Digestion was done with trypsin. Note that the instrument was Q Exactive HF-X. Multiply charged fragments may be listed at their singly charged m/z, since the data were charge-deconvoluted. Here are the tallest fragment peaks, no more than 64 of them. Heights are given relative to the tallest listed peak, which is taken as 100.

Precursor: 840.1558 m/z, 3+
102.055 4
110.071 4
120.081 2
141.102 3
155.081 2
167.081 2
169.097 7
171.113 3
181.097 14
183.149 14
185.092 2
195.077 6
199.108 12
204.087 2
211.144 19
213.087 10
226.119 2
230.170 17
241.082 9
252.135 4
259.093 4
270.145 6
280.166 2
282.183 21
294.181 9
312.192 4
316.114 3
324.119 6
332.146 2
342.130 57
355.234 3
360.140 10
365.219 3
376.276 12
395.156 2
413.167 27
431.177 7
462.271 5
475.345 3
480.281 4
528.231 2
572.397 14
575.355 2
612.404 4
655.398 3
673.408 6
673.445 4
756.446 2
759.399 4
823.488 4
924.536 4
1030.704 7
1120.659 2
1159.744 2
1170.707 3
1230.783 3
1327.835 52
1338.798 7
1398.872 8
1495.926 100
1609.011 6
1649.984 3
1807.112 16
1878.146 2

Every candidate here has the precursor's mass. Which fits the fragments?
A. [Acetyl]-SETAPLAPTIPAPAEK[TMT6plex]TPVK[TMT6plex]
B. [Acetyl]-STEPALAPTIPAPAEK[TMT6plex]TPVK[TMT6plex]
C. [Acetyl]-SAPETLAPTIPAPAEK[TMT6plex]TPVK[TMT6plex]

A: [Acetyl]-SETAPLAPTIPAPAEK[TMT6plex]TPVK[TMT6plex]. Count of matched b and y ions: 17 for A, 15 for B and 14 for C.

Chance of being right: 99%
Annotated peaks: 376.28 y1, 475.35 y2, 572.40 y3, 673.45 y4, 1030.70 y5, 1159.74 y6, 1230.78 y7, 1327.84 y8, 1398.87 y9, 1495.93 y10, 1609.01 y11, 1807.11 y13, 1878.15 y14, 259.09 b2, 360.14 b3, 431.18 b4, 528.23 b5, 241.08 b2-H2O, 342.13 b3-H2O, 413.17 b4-H2O, 102.06 a1, 332.15 a3, 141.10 internal-AP-CO, 169.10 internal-AP, 171.11 internal-PT-CO, 181.10 internal-PT-H2O, 183.15 internal-PL-CO, 199.11 internal-PT, 211.14 internal-PL, 252.14 internal-TAP-H2O, 270.15 internal-TAP, 282.18 internal-APL, 294.18 internal-PTI-H2O, 312.19 internal-PTI, 480.28 internal-PLAPT, 655.40 internal-PAEK[TMT6plex], 756.45 internal-PAEK[TMT6plex]T, 823.49 internal-PAPAEK[TMT6plex], 230.17 tag ion